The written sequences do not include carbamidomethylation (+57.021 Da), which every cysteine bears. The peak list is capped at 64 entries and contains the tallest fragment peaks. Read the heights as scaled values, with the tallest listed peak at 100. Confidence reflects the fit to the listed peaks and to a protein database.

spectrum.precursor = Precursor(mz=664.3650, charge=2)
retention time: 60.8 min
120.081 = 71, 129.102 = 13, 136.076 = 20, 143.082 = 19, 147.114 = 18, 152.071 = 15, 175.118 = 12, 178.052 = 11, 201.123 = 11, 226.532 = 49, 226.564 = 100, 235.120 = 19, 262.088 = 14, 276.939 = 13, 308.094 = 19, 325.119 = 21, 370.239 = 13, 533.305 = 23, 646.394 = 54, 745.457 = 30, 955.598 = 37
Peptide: AADDPLVLSTVAR
Chance of being right: 0.99
Mods: none
Monoisotopic mass: 1326.7143 Da
Explained intensity: 30%
Source protein: PRP1 splicing factor N-terminal domain-containing protein (FOMPIDRAFT_1155763, S8EQ28)
Residues: 821-833
Peak labels:
120.081 = 71 "unknown", 129.102 = 13 "unknown", 136.076 = 20 "unknown", 143.082 = 19 "b2", 147.114 = 18 "unknown", 152.071 = 15 "unknown", 175.118 = 12 "y1", 178.052 = 11 "unknown", 201.123 = 11 "unknown", 226.532 = 49 "unknown", 226.564 = 100 "unknown", 235.120 = 19 "unknown", 262.088 = 14 "unknown", 276.939 = 13 "unknown", 308.094 = 19 "unknown", 325.119 = 21 "unknown", 370.239 = 13 "unknown", 533.305 = 23 "y5", 646.394 = 54 "y6", 745.457 = 30 "y7", 955.598 = 37 "y9"

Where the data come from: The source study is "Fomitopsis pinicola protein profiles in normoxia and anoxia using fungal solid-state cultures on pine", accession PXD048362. Sample source (organism): Fomitopsis pinicola. The peptides result from digestion with trypsin. MS/MS acquired on Orbitrap Exploris 480.